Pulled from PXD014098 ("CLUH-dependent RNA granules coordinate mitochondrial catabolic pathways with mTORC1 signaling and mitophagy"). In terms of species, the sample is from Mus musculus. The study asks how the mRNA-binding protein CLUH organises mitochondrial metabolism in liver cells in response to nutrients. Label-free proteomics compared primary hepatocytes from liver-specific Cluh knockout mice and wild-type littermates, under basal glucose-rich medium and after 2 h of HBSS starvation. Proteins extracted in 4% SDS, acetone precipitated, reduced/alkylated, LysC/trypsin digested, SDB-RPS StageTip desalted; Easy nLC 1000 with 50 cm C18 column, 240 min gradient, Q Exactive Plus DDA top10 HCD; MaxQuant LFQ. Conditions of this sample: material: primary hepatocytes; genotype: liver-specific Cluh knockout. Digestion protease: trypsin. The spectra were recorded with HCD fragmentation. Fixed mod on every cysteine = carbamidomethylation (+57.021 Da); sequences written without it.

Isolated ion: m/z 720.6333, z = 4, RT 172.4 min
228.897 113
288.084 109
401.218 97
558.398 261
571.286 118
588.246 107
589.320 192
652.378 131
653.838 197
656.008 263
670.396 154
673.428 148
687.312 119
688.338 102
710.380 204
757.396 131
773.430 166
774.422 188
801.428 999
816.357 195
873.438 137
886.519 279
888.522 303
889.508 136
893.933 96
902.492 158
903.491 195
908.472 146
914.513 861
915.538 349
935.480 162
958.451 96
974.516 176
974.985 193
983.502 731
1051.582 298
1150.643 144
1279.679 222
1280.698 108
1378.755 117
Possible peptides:
1) ADRIITMLPSSMNAVEVYSGAN(+0.98)GILKK, 90%
Formula: C125H211N33O40S2 | Backbone bonds with an ion: 10 of 26 | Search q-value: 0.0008 | Organism: Mus musculus | Neutral mass: 2878.504 Da | Residues the ladder does not order: A1-T6, P9-A14, S19-A21, G23-K27
Fragment assignments:
801.428	b7
914.513	b8
983.502	y19++
888.522	y9
1051.582	y10
886.519	a8
656.008	y19+++
558.398	y5
1279.679	y12
974.985	y19-NH3++
773.430	y15-H2O++
670.396	b6
673.428	y6
1150.643	y11
652.378	b6-H2O
1378.755	y13
588.246	internal-PSSMNA
401.218	b7++